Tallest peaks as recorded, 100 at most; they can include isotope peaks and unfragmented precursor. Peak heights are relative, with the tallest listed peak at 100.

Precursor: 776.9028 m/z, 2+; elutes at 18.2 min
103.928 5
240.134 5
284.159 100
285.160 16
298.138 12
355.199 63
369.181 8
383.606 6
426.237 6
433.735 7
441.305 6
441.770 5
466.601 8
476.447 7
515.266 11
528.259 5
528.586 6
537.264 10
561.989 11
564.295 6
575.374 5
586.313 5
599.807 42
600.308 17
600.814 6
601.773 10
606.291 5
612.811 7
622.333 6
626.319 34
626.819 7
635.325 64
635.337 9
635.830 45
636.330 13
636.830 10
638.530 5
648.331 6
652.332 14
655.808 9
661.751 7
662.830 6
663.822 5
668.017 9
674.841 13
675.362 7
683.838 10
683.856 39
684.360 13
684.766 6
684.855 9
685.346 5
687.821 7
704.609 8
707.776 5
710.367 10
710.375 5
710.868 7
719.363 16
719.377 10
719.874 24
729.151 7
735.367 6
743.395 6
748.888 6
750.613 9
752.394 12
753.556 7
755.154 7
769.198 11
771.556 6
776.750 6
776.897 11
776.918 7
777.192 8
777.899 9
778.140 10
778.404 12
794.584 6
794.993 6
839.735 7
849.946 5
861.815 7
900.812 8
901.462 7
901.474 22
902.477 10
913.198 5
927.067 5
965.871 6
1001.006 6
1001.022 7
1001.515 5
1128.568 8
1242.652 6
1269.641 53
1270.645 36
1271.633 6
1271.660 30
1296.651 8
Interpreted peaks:
y3 +PAP: 284.159
y4 +A: 355.199
y5 +A: 426.237
y7 +PE: 652.332
b9: 901.474
b11²⁺ +PE: 564.295
b12²⁺ +A: 599.807
b13 +A: 1269.641
b13²⁺: 635.325
b14²⁺ +P: 683.856
b15²⁺ +A: 719.377
y6-H2O: 537.264
b13-H2O²⁺: 626.319
b14-H2O²⁺: 674.841
b15-H2O²⁺: 710.367
internal AAP: 240.134
internal PEA: 298.138
y3 M+1: 285.160
b12²⁺ M+1: 600.308
b12²⁺ M+2: 600.814
b13-H2O²⁺ M+1: 626.819
b13²⁺ M+1: 635.830
b13²⁺ M+2: 636.330
b13²⁺ M+3: 636.830
b14²⁺ M+1: 684.360
b14²⁺ M+2: 684.855
b15-H2O²⁺ M+1: 710.868
b9 M+1: 902.477
b13 M+1: 1270.645
b13 M+2: 1271.660
Assignment: GRILTGSSEPEAAPAP
Assignment confidence: 0.90
Modifications: none
Calculated mass: 1551.7893 Da
Precursor mass error: +1.1 ppm
Intensity explained: 58%
Backbone bonds with an ion: 6 of 15
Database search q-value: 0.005
Taxon: Mus musculus
Residues the ladder does not order: G1-E9, P10-E11

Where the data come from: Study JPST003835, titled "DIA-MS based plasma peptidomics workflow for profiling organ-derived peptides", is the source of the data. Sample source (organism): Mus musculus. Was there a digestion step? No, the peptides were measured without protease treatment. Instrument of acquisition: timsTOF HT.